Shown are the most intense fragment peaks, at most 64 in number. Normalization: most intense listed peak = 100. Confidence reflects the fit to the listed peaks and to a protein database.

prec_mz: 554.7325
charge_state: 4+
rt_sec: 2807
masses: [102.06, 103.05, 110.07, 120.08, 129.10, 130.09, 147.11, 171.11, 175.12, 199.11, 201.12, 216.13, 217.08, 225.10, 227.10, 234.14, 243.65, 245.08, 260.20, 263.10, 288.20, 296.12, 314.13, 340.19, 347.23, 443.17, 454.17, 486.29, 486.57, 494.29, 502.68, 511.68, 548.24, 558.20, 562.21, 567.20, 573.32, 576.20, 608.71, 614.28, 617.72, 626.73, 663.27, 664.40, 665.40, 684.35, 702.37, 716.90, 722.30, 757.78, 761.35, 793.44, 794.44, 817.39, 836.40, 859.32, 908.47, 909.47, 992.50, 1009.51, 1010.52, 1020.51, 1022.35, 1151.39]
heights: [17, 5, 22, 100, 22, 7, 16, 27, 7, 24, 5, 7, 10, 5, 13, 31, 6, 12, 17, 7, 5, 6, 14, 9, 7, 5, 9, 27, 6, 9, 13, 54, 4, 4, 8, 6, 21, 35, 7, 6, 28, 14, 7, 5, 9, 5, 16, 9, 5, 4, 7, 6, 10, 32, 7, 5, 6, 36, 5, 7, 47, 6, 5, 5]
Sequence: HSWHDEDDETFDESPELK (confidence 0.99)
Modified residues: none; Theoretical neutral mass: 2214.8978 Da; Explained intensity: 65%; Residues the ladder does not order: H1-S2, W3-H4, D5-D7, P15-E16
Fragment annotation: E immonium (102.06); H immonium (110.07); F immonium (120.08); y1-18 (129.10); y1-17 (130.09); y1 (147.11); int(PE-28) (199.11); int(ES) (217.08); b2 (225.10); int(PE) (227.10); y4^2 (243.65); int(DE) (245.08); y2 (260.20); int(FD) (263.10); int(ESP-18) (296.12); int(ESP) (314.13); int(PEL) (340.19); int(ESPE) (443.17); b7^2 (454.17); y4 (486.29); b8-18^2 (502.68); b8^2 (511.68); b4 (548.24); b9-18^2 (567.20); y5 (573.32); b9^2 (576.20); b10-18^2 (617.72); b10^2 (626.73); y6-18 (684.35); y6 (702.37); b12^2 (757.78); y7 (817.39); b8 (1022.35); b9 (1151.39)

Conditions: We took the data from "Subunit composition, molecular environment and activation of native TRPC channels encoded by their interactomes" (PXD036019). Species listed for the study: Mus musculus and Rattus norvegicus. Proteolysis: trypsin.